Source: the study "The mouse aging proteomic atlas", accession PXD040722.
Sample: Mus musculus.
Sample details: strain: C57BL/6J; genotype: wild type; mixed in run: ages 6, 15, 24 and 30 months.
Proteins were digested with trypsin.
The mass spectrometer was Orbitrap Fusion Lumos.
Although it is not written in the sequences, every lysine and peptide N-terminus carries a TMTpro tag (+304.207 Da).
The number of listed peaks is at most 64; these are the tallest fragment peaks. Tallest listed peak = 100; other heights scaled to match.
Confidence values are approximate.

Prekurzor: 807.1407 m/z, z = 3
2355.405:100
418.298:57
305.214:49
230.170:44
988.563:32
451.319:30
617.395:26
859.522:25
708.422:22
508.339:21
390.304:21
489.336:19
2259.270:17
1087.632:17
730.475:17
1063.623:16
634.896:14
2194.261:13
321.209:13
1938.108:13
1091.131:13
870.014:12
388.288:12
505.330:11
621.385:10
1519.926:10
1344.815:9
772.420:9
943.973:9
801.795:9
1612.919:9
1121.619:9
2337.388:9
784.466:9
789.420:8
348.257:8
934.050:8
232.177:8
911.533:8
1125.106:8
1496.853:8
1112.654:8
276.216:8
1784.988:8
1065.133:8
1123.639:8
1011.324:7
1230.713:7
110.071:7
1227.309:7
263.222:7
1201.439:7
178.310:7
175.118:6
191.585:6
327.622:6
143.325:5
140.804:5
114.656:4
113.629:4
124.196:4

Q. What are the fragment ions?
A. 451.319 y1, 772.420 y4, 418.298 b1, 489.336 b2, 617.395 b3, 730.475 b4, 859.522 b5, 988.563 b6, 1087.632 b7, 1519.926 b8, 911.533 b11^2+, 621.385 y3-CH4SO, 708.422 y4-CH4SO, 1938.108 y12-CH4SO, 390.304 a1, 305.214 whole tag

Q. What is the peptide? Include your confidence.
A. IAQLEEVKQSSM(ox)K
Confidence in the match: 99%

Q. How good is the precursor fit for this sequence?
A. Error +1.2 ppm vs. calculated m/z 807.1397.

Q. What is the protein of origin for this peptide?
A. ATP synthase peripheral stalk subunit b, mitochondrial (Atp5pb, Q9CQQ7), residues 132 to 144.

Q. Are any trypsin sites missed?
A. Missed after K8; count 1.